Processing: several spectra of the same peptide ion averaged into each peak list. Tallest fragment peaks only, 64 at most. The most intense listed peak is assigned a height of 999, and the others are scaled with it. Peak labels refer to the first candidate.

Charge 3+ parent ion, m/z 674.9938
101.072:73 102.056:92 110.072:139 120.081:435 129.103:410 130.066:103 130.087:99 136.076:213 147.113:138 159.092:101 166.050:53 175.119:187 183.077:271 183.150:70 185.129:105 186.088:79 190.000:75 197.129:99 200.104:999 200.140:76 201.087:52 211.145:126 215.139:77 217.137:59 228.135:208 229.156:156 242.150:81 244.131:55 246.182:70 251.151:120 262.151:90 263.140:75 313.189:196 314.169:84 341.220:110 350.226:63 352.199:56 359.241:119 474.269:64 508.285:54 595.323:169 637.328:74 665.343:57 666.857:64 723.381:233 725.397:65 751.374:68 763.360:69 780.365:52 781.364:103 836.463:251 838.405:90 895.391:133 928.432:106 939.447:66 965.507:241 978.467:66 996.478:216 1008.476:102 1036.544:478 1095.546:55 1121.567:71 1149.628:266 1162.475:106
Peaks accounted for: y1 at 175.119, y3 at 359.241, y4 at 474.269, y5 at 637.328, y6 at 751.374, y7 at 838.405, y8 at 939.447, y9 at 996.478, y10 at 1095.546, b2 at 251.151, b6 at 781.364, b7 at 928.432, y9-H2O at 978.467, b6-H2O at 763.360, immonium Q at 101.072, immonium E at 102.056, immonium H at 110.072, immonium F at 120.081, immonium Y at 136.076, immonium W at 159.092
Potential peptides:
1. LHQESWFVGTSNYDLAR [99%]
Modified residues: none
Order taken from the database: L1-H2, Q3-W6, L15-A16

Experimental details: Sample source (organism): Escherichia coli. The peptide ions were fragmented by HCD.